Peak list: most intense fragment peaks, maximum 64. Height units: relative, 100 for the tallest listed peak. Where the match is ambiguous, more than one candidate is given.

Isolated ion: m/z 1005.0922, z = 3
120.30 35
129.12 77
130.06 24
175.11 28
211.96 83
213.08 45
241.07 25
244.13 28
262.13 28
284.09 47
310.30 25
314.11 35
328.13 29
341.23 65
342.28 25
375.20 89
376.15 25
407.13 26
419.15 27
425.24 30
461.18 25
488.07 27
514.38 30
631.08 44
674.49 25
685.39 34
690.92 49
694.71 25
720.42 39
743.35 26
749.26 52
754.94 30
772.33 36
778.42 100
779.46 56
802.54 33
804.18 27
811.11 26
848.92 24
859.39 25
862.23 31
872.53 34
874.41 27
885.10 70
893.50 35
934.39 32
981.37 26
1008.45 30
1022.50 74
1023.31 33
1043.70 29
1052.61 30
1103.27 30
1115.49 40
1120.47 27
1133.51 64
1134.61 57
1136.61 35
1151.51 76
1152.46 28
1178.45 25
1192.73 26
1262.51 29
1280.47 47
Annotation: 175.11 [y(1) +R], 262.13 [y(2) +S], 375.20 [y(3) +L], 778.42 [y(7)], 893.50 [y(8) +D], 1022.50 [y(9) +E], 1151.51 [y(10) +E], 1280.47 [y(11) +E], 811.11 [y(14)^2 +PNE], 1133.51 [b(11)], 244.13 [y(2)-H2O], 284.09 [b(3)-H2O], 772.33 [b(8)-H2O], 1115.49 [b(11)-H2O], 1262.51 [b(23)^2 or y(11)-H2O], 120.30 [imm. F], 376.15 [y(3) 13C], 779.46 [y(7) 13C], 1023.31 [y(9) 13C], 1134.61 [b(11) 13C], 1152.46 [y(10) 13C]
Candidate peptides:
1. EGDASKDSLDDLFPNEEEEDSSNDLSR | 99%
Mods: none; Monoisotopic mass: 3012.2592 Da; Backbone bonds with an ion: 10 of 26; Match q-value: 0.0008; Protein: Kinesin light chain 4 (Klc4, Q5PQM2); Location: 167-193

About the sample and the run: The biological material was derived from Rattus norvegicus. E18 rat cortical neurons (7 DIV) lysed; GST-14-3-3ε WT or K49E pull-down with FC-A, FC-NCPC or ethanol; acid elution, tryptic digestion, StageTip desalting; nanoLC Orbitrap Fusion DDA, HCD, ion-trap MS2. The sample: material: cortical neuron lysate; time: 7 days in vitro; extract: GST-14-3-3 epsilon pull-down. Digestion enzyme: trypsin. Note that the instrument was Orbitrap Fusion. Fragment tolerance: 0.5 m/z.